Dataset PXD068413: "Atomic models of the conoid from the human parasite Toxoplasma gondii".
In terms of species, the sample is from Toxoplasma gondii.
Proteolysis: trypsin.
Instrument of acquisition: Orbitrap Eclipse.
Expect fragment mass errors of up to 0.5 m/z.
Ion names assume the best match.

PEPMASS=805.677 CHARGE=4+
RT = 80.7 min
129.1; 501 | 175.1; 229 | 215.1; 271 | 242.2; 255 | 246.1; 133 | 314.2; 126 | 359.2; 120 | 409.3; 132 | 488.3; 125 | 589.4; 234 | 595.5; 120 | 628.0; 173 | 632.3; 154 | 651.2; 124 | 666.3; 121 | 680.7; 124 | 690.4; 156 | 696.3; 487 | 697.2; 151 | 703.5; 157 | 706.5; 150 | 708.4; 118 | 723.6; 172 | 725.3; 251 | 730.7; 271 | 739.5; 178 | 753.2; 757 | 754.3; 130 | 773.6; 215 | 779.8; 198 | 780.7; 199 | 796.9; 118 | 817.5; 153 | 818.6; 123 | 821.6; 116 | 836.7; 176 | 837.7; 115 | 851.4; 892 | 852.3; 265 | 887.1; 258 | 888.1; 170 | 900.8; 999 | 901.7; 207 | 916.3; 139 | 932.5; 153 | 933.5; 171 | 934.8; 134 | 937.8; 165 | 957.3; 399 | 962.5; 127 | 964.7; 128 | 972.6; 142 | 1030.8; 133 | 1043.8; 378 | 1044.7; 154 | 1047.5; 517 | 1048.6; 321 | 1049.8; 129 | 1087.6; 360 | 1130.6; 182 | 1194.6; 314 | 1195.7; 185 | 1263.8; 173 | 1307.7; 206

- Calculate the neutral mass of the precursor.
  Neutral mass: 3218.679 Da; formula: (m/z − 1.00728) × 4.

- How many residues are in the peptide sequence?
  Peptide length = 29 residues.

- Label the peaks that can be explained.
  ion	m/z
y1	175.1
y2	246.1
y3	359.2
y4	488.3
y5	589.4
y6	703.5
y7	817.5
y7 2+	409.3
y8	932.5
y9	1047.5
y10	1194.6
y11	1307.7
b2	242.2
b9	964.7
b13 2+	696.3
b14 2+	753.2
b16 2+	851.4
b17 2+	900.8
b18 2+	957.3
b20 2+	1087.6
y9 iso1	1048.6
y10 iso1	1195.7

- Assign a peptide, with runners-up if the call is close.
  LKPGVEKDPQLGELPVVILM[Oxidation]DDNNTELAR (99%)

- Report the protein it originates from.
  Formin FRM1 (FRM1, S8F5G6), residues 4427 to 4455.

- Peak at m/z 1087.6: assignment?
  m/z 1087.6 is due to b20 2+, that is, the first 20 residues (LKPGVEKDPQLGELPVVILM), charge 2+.

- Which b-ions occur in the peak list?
  b2, b9, b13, b14, b16, b17, b18 and b20.

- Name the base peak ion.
  The peak at m/z 900.8 belongs to b17 2+, i.e. the first 17 residues (LKPGVEKDPQLGELPVV), charge 2+.